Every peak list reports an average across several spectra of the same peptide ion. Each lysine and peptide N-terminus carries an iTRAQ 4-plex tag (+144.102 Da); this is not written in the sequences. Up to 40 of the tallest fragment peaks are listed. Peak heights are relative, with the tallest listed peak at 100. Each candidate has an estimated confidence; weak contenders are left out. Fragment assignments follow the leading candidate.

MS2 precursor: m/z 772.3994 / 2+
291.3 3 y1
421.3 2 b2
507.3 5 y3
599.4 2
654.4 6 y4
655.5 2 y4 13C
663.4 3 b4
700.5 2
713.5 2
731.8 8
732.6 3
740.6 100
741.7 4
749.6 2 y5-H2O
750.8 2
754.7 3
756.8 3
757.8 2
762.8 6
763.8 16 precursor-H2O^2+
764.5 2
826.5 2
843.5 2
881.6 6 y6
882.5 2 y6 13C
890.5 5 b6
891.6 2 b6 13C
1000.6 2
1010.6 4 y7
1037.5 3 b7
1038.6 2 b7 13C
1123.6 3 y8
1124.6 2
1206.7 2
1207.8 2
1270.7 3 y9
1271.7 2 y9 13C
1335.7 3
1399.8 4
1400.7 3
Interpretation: EM(+15.99)LENLFSEK 99%
Chemical formula: C62[13C]6H110N14[15N]2O22S | Calculated monoisotopic mass: 1542.7843 Da | Cleavages seen: 7 of 9 | Protein match: Small ribosomal subunit protein cS22 (PSRP2, Q8VYM4) | Order taken from the database: N5-L6, S8-E9

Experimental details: The material is from Arabidopsis thaliana. Fragment ions were generated by CID. The fragment scans are low resolution (about ±0.5 m/z).